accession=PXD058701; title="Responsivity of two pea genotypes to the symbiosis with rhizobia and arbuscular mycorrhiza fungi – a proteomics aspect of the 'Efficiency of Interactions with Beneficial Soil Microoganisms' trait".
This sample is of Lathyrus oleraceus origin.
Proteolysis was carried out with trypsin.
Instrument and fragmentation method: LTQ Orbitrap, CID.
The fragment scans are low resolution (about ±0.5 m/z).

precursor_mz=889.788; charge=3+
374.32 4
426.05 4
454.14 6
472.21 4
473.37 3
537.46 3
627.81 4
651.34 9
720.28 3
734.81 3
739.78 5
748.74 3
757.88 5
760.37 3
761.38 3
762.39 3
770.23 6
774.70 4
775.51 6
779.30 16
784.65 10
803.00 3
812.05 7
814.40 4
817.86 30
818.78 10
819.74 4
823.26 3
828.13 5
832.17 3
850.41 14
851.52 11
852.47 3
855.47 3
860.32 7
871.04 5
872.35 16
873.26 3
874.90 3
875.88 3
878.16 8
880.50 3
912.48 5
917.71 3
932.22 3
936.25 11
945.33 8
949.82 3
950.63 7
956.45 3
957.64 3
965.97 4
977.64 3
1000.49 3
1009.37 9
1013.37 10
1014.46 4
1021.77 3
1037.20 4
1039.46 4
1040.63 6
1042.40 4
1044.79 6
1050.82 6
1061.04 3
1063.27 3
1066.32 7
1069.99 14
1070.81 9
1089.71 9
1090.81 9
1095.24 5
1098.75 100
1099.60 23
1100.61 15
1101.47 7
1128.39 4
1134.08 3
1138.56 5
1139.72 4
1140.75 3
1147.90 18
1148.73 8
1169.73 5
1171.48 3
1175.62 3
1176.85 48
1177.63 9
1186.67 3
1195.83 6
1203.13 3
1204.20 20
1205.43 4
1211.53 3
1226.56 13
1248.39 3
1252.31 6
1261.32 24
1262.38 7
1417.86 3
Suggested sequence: SEVGVGPINWDTKLASYAQNYINK (99%)
Modified residues: none
Formula: C120H183N31O38
Monoisotopic mass: 2666.3340 Da
Bonds covered: 14 of 23
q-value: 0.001
Order not fixed by the main ion series: S1-E2, G4-V5, P7-W10, D11-L14, N20-Y21
Matched peaks: 374.32 (y3), 472.21 (b5), 651.34 (y5), 779.30 (y6), 784.65 (b15(2+)), 817.86 (y22(3+)), 850.41 (y7), 1009.37 (b19(2+)), 1013.37 (y8), 1014.46 (y8 13C), 1039.46 (b10), 1069.99 (y18(2+)), 1089.71 (y19-18(2+)), 1098.75 (y19(2+)), 1147.90 (b21(2+) or y20(2+)), 1171.48 (y10), 1176.85 (y21(2+)), 1204.20 (b22(2+)), 1226.56 (y22(2+)), 1261.32 (b23(2+))